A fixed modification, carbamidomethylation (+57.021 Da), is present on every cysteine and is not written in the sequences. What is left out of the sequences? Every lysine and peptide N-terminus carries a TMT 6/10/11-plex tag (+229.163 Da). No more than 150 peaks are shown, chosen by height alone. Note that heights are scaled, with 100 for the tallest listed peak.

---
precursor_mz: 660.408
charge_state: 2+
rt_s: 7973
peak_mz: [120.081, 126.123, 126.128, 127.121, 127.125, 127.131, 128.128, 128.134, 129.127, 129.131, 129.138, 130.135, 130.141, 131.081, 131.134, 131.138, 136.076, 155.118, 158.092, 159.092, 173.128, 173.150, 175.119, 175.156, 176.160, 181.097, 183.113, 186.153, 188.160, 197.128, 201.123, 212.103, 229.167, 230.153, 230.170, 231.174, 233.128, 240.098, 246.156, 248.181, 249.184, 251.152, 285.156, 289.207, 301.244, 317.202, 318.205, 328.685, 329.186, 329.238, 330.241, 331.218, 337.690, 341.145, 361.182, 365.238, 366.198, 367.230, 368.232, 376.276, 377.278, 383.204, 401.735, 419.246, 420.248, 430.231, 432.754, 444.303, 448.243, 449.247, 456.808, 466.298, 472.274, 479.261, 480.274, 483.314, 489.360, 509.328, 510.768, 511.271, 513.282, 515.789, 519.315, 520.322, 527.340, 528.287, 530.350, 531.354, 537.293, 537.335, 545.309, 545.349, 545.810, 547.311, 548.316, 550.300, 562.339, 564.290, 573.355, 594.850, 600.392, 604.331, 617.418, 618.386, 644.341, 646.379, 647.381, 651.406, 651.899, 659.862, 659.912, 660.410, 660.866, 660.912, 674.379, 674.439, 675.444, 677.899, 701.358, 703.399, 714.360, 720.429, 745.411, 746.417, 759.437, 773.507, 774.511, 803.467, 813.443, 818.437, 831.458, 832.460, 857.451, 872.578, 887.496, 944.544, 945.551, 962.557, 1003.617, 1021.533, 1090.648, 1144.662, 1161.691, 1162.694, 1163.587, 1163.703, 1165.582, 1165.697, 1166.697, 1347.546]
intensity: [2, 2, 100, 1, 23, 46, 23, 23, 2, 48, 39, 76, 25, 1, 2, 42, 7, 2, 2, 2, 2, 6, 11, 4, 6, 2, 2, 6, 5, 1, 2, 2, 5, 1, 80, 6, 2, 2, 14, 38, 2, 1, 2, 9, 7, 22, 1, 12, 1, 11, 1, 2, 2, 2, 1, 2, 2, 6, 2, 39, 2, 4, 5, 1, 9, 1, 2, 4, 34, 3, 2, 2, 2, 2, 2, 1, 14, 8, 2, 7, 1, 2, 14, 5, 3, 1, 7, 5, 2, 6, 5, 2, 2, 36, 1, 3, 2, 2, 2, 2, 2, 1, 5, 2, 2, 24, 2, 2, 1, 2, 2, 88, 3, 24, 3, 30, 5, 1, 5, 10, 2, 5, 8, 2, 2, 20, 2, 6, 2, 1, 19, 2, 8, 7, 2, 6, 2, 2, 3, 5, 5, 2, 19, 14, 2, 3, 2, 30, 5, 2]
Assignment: SMVVGQLK
Estimated confidence: near certain
Elemental formula: C53[13C]8H108N12[15N]2O15S
Bond coverage: 7 of 7
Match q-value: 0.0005
Species: Homo sapiens
Cleavage: one end was not made by the enzyme
Residues the ladder does not order: none
Assignments: 376.276 y1, 489.360 y2, 617.418 y3, 674.439 y4, 773.507 y5, 872.578 y6, 1003.617 y7, 317.202 b1, 448.243 b2, 547.311 b3, 646.379 b4, 703.399 b5, 831.458 b6, 944.544 b7, 600.392 y3-NH3, 430.231 b2-H2O, 813.443 b6-H2O, 289.207 a1, 420.248 a2, 519.315 a3, 618.386 a4, 803.467 a6, 651.406 parent-H2O++, 651.899 parent-NH3++, 660.410 parent++, 285.156 internal VGQ, 230.170 tag ion, 126.123 tag reporter, 126.128 tag reporter, 127.121 tag reporter, 127.125 tag reporter, 127.131 tag reporter, 128.128 tag reporter, 128.134 tag reporter, 129.127 tag reporter, 129.131 tag reporter, 129.138 tag reporter, 130.135 tag reporter, 130.141 tag reporter, 131.134 tag reporter, 131.138 tag reporter, 231.174 tag ion isotope, 318.205 b1 isotope, 377.278 y1 isotope, 449.247 b2 isotope, 520.322 a3 isotope, 548.316 b3 isotope, 647.381 b4 isotope, 660.912 parent++ isotope, 675.444 y4 isotope, 774.511 y5 isotope, 832.460 b6 isotope, 945.551 b7 isotope

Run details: Sample organism: Homo sapiens. Digested with trypsin. Spectra from Q Exactive, fragmentation method HCD.